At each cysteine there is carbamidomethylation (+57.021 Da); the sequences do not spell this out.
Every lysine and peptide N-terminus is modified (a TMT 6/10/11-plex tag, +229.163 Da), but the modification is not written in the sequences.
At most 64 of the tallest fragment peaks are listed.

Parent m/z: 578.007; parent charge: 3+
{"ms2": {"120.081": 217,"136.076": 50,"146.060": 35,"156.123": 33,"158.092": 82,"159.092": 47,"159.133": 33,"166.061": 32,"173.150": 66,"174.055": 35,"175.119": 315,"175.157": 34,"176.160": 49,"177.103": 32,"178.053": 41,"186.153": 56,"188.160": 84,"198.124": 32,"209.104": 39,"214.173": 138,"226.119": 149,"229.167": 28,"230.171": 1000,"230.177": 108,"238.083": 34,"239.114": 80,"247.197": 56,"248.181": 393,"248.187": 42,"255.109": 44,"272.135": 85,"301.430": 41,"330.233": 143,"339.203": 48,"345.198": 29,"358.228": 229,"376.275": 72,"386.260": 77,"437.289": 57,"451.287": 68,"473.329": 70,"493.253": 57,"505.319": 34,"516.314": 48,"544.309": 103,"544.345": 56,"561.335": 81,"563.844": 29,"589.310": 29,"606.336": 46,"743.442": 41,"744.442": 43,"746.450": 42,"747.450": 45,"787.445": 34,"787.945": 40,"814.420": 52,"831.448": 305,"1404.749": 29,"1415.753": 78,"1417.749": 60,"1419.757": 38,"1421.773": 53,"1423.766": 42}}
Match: QWKPQLGFNR
Certainty: 99%
Modified residues: only the fixed ones; Chemical formula: C75[13C]8H128N20[15N]2O18; Theoretical neutral mass: 1730.9986 Da; Backbone bonds with an ion: 6 of 9; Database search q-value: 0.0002; Species: Mus musculus; Precursor neutral mass: 1730.999 Da
Labelled peaks:
230.171,intact tag
175.119,y1
831.448,y7
358.228,b1
120.081,Imm-F
330.233,a1
544.309,b2
272.135,y2-NH3
158.092,y1-NH3
451.287,b3++
493.253,y4
814.420,y7-NH3
516.314,a2
339.203,int PQL
159.092,Imm-W
606.336,y5
563.844,b5++
589.310,y5-NH3

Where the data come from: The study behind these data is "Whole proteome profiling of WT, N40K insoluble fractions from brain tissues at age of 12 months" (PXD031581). The sample comes from Mus musculus. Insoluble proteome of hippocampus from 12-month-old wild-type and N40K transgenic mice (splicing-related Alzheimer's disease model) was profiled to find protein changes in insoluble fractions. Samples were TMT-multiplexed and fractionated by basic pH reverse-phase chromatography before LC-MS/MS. The proteins were cleaved with trypsin. Instrument and fragmentation method: Q Exactive HF, HCD.